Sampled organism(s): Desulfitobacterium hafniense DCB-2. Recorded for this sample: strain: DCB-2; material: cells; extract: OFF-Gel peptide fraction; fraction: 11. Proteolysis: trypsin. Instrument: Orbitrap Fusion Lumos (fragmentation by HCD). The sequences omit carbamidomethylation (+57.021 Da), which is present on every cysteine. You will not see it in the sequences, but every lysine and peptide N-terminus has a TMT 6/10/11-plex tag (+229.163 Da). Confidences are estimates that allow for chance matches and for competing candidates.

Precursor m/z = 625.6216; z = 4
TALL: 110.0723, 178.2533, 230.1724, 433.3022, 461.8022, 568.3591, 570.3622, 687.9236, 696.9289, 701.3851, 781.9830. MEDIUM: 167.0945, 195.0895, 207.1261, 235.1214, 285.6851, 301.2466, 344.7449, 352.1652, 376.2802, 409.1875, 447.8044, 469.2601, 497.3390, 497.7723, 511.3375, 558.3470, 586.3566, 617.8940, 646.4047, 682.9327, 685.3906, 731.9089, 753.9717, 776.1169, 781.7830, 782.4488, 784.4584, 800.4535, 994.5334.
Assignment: TKPHVNVGTIGH[+15.9949]VDHGK [more likely than not, 65%]; else TKPHVNVGTIGHVDH[+15.9949]GK [less likely, 5%]
The doubt is over which residue is modified.
Neutral mass: 2498.457 Da
Ion assignments, taking the likeliest candidate: 376.2802: y1 | 433.3022: y2 | 570.3622: y3 | 285.6851: y3^2 | 685.3906: y4 | 784.4584: y5 | 469.2601: y6^2 | 994.5334: y7 | 497.7723: y7^2 | 344.7449: b2^2 | 461.8022: b4^2 | 511.3375: b5^2 | 568.3591: b6^2 | 617.8940: b7^2 | 646.4047: b8^2 | 696.9289: b9^2 | 781.9830: b11^2 | 687.9236: b9-H2O^2 | 167.0945: int(HG-CO) | 195.0895: int(HG) | 207.1261: int(PH-CO) | 235.1214: int(PH) | 352.1652: int(VDH) | 409.1875: int(VDHG) | 110.0723: immonium H | 230.1724: cleaved tag